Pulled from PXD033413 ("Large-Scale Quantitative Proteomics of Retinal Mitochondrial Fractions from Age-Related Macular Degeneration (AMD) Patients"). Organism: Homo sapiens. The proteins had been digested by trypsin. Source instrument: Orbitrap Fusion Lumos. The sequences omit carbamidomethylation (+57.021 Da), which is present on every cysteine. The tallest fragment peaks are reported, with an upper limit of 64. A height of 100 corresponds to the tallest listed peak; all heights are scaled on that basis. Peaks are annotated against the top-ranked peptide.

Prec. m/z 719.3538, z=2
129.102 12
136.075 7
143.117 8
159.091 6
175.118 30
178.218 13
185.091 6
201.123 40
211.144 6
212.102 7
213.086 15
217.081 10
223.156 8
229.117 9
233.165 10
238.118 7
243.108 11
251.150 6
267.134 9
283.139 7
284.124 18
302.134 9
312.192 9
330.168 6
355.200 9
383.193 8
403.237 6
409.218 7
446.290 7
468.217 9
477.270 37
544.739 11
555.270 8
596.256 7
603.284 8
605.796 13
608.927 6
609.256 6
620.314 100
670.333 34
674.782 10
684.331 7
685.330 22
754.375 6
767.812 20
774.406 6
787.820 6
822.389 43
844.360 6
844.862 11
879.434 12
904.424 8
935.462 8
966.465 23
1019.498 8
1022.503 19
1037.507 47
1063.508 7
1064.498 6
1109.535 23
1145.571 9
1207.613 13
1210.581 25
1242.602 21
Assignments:
y4: 446.290
y7 +SCW: 879.434
y8 +S: 966.465
y9 +A: 1037.507
y11 +AV: 1207.613
b3 +ETA: 302.134
y1-H2O: 129.102
y9-H2O: 1019.498
b2-H2O: 213.086
b3-H2O: 284.124
b4-H2O: 383.193
immonium W: 159.091
Likeliest peptide: ETAVASSCWSVLK
P(correct): 0.99
PTMs: only the fixed ones
Chemical formula: C62H100N16O21S
Calculated mass: 1436.6970 Da
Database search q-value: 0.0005
From protein: Mitoguardin 1 (MIGA1, Q8NAN2)
Taxon: Homo sapiens